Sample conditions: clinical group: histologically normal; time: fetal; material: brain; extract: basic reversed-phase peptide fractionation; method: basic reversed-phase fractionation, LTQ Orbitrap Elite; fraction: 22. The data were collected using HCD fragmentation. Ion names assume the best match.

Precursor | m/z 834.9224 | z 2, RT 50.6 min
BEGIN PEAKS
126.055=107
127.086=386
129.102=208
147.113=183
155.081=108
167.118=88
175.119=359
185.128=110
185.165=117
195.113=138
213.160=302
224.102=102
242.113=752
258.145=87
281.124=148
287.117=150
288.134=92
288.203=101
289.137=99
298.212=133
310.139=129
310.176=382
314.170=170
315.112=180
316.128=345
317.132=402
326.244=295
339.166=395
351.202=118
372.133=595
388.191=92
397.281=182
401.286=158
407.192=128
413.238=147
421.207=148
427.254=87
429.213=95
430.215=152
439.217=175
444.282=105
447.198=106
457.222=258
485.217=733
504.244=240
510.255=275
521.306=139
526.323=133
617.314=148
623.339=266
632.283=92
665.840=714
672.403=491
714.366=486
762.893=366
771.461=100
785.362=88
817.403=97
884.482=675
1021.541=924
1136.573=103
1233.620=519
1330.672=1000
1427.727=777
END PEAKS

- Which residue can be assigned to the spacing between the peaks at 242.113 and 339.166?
  Between the peaks lies a gap of 97.053, matching proline (P), for which the residue mass is 97.053.

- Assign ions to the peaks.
  127.086 = int GP-CO, 155.081 = int GP, 167.118 = int PP-CO, 175.119 = y1, 195.113 = int PP, 224.102 = b3-H2O, 242.113 = b3, 288.203 = y2, 310.139 = int PPD, 314.170 = int AEI, 339.166 = b4, 401.286 = y3, 407.192 = int PPPD, 427.254 = int AEIL, 447.198 = int PPDH, 504.244 = int PPPPD, 617.314 = y11++, 665.840 = y12++, 672.403 = y6, 714.366 = y13++, 762.893 = y14++, 785.362 = b8, 884.482 = y8, 1021.541 = y9, 1136.573 = y10, 1233.620 = y11, 1330.672 = y12, 1427.727 = y13

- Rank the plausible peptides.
  SGPPPPDHPDAAEILR
Confidence in the match: secure
Next best: n/a

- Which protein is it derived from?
  CAP-Gly domain-containing linker protein 2 (CLIP2, Q9UDT6), residues 529 to 544.

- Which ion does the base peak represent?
  m/z: 1330.672 | Ion: y12 | Description: the last 12 residues (PPDHPDAAEILR), charge 1+